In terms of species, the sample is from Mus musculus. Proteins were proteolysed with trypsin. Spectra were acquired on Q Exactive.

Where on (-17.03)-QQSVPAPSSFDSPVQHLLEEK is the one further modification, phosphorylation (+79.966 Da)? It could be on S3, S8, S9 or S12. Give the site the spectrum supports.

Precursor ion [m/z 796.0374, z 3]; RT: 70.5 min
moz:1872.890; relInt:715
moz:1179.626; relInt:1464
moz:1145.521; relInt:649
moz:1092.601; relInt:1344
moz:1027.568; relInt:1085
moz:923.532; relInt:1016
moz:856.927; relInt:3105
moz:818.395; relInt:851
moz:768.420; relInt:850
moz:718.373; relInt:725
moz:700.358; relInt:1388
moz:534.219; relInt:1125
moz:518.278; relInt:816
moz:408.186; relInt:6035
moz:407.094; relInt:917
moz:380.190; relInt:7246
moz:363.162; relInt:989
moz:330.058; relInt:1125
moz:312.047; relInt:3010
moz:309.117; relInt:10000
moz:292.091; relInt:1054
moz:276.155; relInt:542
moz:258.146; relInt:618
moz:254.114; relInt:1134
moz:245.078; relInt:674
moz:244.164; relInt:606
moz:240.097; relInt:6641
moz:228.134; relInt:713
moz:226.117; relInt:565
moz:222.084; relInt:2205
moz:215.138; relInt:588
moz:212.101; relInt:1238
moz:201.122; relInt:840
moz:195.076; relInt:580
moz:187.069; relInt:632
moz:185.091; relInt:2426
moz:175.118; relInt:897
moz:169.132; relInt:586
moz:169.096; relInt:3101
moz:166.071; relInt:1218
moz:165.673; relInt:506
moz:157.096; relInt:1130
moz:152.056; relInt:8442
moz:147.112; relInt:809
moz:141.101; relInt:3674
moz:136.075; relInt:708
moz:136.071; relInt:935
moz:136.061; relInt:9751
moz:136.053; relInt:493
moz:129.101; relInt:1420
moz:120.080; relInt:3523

Placement on S3 fits b3 at 407.094 and y15²⁺ at 856.927; placement on S8 does not. b3 at 407.094 and y15²⁺ at 856.927 can be explained by S3 but not by S9. The ions b3 at 407.094, y15²⁺ at 856.927 and y10 at 1179.626 fit S3 and not S12. The modification is located at S3, i.e. (-17.03)-QQS(+79.97)VPAPSSFDSPVQHLLEEK.

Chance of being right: 99%
Peak identities: 120.080 is immonium F, 129.101 is y1-H2O, 147.112 is y1, 212.101 is a2, 222.084 is b2-H2O, 240.097 is b2, 258.146 is y2-H2O, 276.155 is y2, 309.117 is b3-H3PO4, 407.094 is b3, 408.186 is b4-H3PO4, 518.278 is y4, 534.219 is internal PSSFD, 768.420 is y6, 856.927 is y15²⁺, 1092.601 is y9, 1179.626 is y10